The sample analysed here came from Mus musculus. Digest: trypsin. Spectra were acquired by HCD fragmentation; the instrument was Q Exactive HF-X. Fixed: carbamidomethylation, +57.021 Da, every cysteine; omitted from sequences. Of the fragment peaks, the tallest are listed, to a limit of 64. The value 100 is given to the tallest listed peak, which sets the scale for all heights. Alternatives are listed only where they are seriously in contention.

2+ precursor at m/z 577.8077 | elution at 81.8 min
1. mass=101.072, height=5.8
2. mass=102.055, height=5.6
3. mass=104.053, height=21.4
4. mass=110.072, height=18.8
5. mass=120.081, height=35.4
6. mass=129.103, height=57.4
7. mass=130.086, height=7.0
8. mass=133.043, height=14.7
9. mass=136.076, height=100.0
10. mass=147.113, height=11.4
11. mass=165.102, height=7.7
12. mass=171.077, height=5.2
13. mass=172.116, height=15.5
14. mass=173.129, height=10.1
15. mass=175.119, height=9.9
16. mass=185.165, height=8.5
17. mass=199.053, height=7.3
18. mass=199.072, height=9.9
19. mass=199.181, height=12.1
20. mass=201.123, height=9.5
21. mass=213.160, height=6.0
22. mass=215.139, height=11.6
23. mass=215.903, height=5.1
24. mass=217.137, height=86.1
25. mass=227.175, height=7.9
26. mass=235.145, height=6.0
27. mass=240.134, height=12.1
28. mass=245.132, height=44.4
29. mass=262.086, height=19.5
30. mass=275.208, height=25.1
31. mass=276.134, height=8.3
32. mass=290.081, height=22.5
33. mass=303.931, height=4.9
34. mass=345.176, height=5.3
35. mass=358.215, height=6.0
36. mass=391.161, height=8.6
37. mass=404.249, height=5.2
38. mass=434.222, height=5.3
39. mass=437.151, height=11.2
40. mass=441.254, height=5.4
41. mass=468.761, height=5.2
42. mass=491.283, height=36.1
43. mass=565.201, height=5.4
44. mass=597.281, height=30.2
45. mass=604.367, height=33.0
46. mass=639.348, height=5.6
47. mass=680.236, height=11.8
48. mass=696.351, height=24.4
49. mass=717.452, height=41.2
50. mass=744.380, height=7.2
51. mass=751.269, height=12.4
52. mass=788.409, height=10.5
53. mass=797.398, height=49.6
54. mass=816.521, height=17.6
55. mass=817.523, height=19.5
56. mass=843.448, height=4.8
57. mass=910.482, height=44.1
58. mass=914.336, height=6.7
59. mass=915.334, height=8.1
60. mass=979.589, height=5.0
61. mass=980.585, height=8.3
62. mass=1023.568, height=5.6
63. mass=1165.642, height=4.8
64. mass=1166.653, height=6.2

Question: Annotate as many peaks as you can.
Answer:
* 175.119 = y1 +R
* 434.222 = y3 +CV
* 597.281 = y4 +Y
* 696.351 = y5 +V
* 797.398 = y6 +T
* 910.482 = y7 +L
* 1023.568 = y8 +L
* 245.132 = b2 +ML
* 358.215 = b3 +L
* 441.254 = b4-18
* 217.137 = a2
* 104.053 = imm(M)
* 133.043 = imm(C(cam))
* 136.076 = imm(Y)

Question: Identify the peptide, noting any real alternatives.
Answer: MLLTVYCVR
Probability correct: 0.95

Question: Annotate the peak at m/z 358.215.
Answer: mz=358.215; ion=b3; description=the first 3 residues (MLL), charge 1+